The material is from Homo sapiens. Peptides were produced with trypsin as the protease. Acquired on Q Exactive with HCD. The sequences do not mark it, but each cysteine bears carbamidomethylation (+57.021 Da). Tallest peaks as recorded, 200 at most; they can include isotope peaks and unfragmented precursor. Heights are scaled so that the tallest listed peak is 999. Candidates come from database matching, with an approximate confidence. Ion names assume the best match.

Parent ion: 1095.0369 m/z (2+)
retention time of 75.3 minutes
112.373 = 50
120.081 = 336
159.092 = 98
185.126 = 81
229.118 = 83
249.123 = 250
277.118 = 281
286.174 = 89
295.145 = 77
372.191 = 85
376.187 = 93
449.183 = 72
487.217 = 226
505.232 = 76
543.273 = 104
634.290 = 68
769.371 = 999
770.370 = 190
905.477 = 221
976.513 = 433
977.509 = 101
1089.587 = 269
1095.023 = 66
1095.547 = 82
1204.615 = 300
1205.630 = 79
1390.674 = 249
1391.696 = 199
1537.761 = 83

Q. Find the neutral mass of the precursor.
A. 2188.059 Da. Working: subtract the proton mass 1.00728 from the m/z, then multiply by 2.

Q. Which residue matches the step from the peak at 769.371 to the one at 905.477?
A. That is a gap of 136.106, so it matches lysine (K) with a heavy SILAC label (residue mass 136.109).

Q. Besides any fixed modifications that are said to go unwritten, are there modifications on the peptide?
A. Yes. To report: a heavy SILAC label on K11 and a heavy SILAC label on R17.

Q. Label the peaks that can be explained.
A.
mz,ion
185.126,y_1
286.174,y_2
543.273,y_4
769.371,y_6
905.477,y_7
976.513,y_8
1089.587,y_9
1204.615,y_10
1537.761,y_12
277.118,b_2
505.232,b_4
372.191,b_3-H2O
487.217,b_4-H2O
634.290,b_5-H2O
249.123,a_2
229.118,internal-LD
295.145,internal-FF
376.187,internal-FLD
449.183,internal-FWD
120.081,imm. F
159.092,imm. W
770.370,y_6 M+1
977.509,y_8 M+1

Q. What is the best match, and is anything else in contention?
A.
#1 EFLDFFWDIAK[+8.0142]PEQETR[+10.0083] (confident, 99%)

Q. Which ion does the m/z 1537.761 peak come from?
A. m/z 1537.761: y_12, the last 12 residues (FWDIAKPEQETR), charge 1+.

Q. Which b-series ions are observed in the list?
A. b2 and b4.